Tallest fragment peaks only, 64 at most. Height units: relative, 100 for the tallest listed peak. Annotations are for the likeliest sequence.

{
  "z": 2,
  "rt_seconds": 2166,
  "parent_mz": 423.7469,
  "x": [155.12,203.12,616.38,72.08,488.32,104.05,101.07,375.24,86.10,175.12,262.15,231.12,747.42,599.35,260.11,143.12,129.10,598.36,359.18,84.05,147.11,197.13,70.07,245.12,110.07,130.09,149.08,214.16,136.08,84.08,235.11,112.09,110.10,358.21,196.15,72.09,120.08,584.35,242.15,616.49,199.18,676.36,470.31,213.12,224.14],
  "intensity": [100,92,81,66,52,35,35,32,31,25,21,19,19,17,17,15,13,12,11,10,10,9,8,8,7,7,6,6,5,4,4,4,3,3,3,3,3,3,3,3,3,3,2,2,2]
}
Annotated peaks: 72.08 [immonium V] | 84.05 [immonium Q-NH3] | 86.10 [immonium L/I] | 101.07 [immonium Q] | 104.05 [immonium M] | 112.09 [immonium R-NH3] | 175.12 [y1] | 203.12 [a2] | 214.16 [internal QI-CO] | 231.12 [b2] | 242.15 [internal QI] | 245.12 [y2-NH3] | 260.11 [internal MQ] | 262.15 [y2] | 358.21 [y3-NH3] | 359.18 [b3] | 375.24 [y3] | 470.31 [y4-H2O] | 488.32 [y4] | 598.36 [y5-H2O] | 599.35 [y5-NH3] | 616.38 [y5] | 747.42 [y6]
Rank 1: VMQILSR [0.99]
Mods: none; Calculated mass: 845.4793 Da; Explained intensity: 74%; Bond coverage: 6 of 6; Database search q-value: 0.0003; Observed mass: 845.479 Da; Stretches of unproven order: none

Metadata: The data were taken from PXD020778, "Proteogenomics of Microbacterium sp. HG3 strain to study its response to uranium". Species sampled: Microbacterium sp. Digest: trypsin. The mass spectrometer was Q Exactive HF.